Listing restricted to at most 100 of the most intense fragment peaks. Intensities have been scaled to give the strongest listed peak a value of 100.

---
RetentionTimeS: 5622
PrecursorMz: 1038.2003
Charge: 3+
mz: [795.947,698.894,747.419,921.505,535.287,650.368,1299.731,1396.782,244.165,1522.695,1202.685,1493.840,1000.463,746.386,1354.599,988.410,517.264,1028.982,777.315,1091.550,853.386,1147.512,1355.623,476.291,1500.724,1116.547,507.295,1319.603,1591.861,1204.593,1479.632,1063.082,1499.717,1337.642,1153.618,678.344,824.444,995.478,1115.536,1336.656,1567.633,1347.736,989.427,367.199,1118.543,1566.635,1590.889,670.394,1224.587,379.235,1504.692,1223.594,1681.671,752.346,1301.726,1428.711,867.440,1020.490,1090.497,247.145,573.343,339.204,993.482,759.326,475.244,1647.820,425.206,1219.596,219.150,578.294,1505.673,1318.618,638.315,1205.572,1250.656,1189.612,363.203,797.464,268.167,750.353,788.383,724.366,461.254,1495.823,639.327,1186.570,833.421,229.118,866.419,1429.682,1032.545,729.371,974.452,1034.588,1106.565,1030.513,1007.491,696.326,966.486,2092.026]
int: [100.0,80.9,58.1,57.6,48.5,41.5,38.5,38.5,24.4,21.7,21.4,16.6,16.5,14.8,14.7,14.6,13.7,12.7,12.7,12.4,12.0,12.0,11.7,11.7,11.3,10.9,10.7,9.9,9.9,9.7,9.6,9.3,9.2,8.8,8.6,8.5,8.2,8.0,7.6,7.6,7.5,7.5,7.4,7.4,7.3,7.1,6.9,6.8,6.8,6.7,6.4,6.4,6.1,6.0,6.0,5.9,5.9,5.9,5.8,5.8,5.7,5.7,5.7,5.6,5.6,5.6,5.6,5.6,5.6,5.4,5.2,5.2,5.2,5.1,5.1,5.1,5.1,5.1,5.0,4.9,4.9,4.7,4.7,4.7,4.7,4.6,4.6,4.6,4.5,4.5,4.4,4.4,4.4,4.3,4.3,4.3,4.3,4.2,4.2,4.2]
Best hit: DLFGPC[+57.0215]SPNPPTAPAPPPPPALPPPLSGEPK
Match probability: 0.90
Also possible: n/a
Elemental formula: C144H218N34O41S
Calculated mass: 3111.5739 Da
Explained intensity: 57%
Bonds covered: 14 of 30
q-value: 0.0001
Protein match: Myosin XVB (Myo15b, I7HPW8)
Stretches of unproven order: D1-L2, F3-S7, P8-N9, P10-A13, P14-A15, P20-A21, P24-L26, S27-E29, P30-K31
Ion assignments: 229.12 is b2, 244.17 is y2, 363.20 is int. PAPP, 367.20 is int. PPTA, 379.24 is int. PPAL, 461.25 is y9++, 517.26 is y5, 535.29 is int. PPTAPA, 578.29 is int. PNPPTA, 650.37 is y13++, 698.89 is y14++, 747.42 is y15++, 777.32 is b7, 795.95 is y16++, 824.44 is y8, 921.51 is y9, 988.41 is b9, 1034.59 is y10, 1063.08 is y22++, 1202.69 is y12, 1299.73 is y13, 1354.60 is b13, 1396.78 is y14, 1493.84 is y15, 1504.69 is b15-H2O, 1505.67 is b15-NH3, 1522.70 is b15, 1590.89 is y16

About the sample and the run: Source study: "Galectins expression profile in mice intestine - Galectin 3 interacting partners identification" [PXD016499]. Taxon: Mus musculus. Conditions of this sample: strain: C57BL/6; material: jejunum enterocytes. Proteins were cut into peptides with trypsin. Spectra were acquired by HCD fragmentation.